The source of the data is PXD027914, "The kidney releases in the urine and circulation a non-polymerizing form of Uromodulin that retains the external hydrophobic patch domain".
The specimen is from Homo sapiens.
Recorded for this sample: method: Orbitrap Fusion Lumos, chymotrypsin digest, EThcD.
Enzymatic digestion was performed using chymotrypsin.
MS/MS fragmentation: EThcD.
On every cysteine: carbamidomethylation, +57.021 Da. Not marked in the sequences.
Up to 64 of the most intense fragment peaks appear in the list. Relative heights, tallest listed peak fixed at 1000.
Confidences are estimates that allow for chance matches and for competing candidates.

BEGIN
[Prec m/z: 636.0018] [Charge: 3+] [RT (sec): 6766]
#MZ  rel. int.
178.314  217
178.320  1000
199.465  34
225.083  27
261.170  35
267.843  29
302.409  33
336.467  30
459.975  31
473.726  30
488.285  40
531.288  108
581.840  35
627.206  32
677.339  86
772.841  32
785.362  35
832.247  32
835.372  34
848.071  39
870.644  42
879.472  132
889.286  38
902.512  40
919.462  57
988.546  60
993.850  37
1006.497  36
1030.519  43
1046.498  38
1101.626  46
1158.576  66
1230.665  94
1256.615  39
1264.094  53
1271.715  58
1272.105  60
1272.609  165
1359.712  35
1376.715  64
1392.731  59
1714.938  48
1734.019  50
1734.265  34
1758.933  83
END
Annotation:
mz,ion
1392.731,y11
677.339,z5
919.462,z7 +LE
1006.497,z8 +S
1376.715,z11 +KIE
531.288,c4
988.546,c8
1101.626,c9 +L
1230.665,c10 +E
1359.712,c11 +E
879.472,c14^2+ +EIR
Candidates, best first:
1. DLERKIESLEEEIRF - 99%
Mods: none; Calculated mass: 1904.9844 Da; Order taken from the database: D1-R4, K5-E7, E12-R14